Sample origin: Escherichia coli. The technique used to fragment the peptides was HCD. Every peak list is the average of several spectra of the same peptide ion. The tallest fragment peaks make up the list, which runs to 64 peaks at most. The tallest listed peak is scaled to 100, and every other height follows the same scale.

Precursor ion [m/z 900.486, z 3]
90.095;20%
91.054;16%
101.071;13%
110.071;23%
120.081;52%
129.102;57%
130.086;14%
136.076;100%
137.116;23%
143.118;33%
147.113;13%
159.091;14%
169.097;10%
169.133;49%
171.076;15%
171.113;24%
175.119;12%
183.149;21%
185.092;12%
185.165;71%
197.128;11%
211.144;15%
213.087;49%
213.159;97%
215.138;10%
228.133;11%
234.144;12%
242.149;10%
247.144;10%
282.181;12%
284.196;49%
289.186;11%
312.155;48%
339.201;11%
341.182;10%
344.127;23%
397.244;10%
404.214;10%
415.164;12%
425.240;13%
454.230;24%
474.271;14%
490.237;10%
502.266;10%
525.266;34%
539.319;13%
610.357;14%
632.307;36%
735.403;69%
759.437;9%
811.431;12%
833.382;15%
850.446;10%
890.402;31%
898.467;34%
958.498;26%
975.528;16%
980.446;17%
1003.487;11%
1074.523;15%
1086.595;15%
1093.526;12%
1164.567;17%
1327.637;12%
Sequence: KGAELANSFK[Trimethyl]PDVIIALGGGSPMDAAK
Estimated confidence: favoured
Close rivals: K[Trimethyl]GAELANSFKPDVIIALGGGSPMDAAK - outside chance
The doubt is over which residue is modified.
Protein match: Bifunctional aldehyde-alcohol dehydrogenase AdhE (adhE, P0A9Q7)
Protein's organism: Escherichia coli
Interpreted peaks, taking the likeliest candidate: y1 +K = 147.113; y3 +AA = 289.186; y4 +D = 404.214; y6 +PM = 632.307; y9 +GGS = 833.382; y10 +G = 890.402; y11 +L = 1003.487; y12 +A = 1074.523; y1-H2O = 129.102; y1-NH3 = 130.086; b2-NH3 = 169.097; b3-H2O++ = 120.081; b4-NH3++ = 185.092